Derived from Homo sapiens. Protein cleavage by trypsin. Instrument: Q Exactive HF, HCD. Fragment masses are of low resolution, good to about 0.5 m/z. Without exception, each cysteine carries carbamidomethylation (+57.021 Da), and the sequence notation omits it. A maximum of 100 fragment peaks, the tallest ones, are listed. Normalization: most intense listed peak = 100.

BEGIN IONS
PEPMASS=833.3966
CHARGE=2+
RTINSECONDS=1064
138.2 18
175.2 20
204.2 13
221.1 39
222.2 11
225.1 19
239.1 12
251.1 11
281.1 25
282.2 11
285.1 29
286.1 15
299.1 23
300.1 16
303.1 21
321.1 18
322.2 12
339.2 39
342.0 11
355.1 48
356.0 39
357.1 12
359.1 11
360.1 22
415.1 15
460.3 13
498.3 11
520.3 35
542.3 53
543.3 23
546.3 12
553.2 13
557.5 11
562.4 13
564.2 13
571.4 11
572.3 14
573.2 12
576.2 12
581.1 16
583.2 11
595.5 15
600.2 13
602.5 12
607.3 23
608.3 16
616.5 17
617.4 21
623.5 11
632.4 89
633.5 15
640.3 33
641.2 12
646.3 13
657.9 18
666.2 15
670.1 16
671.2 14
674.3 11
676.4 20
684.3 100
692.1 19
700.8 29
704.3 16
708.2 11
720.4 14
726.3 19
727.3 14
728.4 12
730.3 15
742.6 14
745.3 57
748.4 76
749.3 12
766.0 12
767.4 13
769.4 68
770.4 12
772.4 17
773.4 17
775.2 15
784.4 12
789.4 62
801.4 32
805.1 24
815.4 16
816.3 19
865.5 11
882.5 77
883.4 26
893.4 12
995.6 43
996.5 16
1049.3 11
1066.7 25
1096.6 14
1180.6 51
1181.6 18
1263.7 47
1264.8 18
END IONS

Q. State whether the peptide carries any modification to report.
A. Yes, the following: oxidation on M4.

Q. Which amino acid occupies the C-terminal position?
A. Arginine, R.

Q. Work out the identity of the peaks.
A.
- 175.2: y1 +R
- 360.1: y3 +AN
- 632.4: y6 +GSQ
- 745.3: y7 +L
- 882.5: y8 +H
- 995.6: y9 +L
- 498.3: y9++
- 1066.7: y10 +A
- 1180.6: y11 +N
- 339.2: b3 +NSH
- 600.2: b5 +M[+15.9949]N
- 671.2: b6 +A
- 784.4: b7 +L
- 321.1: b3-H2O
- 583.2: b5-NH3
- 572.3: a5
- 633.5: y6 M+1
- 883.4: y8 M+1
- 996.5: y9 M+1
- 1181.6: y11 M+1

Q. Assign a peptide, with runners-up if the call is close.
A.
1. NSHM[+15.9949]NALHLGSQANR	confident

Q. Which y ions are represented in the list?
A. y1, y3, y6, y7, y8, y9, y10 and y11.